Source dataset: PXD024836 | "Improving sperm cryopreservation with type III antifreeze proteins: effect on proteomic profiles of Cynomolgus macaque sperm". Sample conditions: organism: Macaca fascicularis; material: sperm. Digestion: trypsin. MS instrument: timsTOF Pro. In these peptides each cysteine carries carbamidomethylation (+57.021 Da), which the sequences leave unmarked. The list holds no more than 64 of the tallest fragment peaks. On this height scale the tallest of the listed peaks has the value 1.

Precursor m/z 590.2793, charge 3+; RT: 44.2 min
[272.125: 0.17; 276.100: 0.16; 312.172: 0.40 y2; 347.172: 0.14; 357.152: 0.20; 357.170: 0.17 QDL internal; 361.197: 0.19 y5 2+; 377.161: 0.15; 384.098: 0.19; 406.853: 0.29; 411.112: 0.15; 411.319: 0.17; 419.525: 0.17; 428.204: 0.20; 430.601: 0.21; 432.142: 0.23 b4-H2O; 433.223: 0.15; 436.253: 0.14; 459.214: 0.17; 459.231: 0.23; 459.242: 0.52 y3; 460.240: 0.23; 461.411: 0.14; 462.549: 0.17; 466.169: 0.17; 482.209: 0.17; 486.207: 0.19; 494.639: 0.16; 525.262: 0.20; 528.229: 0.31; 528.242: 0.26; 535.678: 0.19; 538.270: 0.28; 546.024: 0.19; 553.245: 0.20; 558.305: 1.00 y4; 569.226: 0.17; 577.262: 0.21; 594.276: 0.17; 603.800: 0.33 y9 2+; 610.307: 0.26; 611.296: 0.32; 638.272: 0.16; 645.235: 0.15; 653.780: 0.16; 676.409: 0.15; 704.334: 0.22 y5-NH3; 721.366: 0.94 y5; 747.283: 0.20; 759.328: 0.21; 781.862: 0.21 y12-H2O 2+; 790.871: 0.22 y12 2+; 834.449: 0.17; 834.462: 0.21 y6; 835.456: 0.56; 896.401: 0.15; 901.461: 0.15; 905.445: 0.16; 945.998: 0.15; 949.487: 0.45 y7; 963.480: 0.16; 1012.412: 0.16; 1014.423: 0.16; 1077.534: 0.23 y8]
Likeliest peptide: STCTLEQDLYVFHR
Match confidence: 0.99
Not ruled out: none
Elemental formula: C77H117N21O25S | Calculated monoisotopic mass: 1767.8250 Da | Intensity explained: 35% | Backbone bonds with an ion: 9 of 13 | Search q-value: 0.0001 | Neutral mass: 1767.816 Da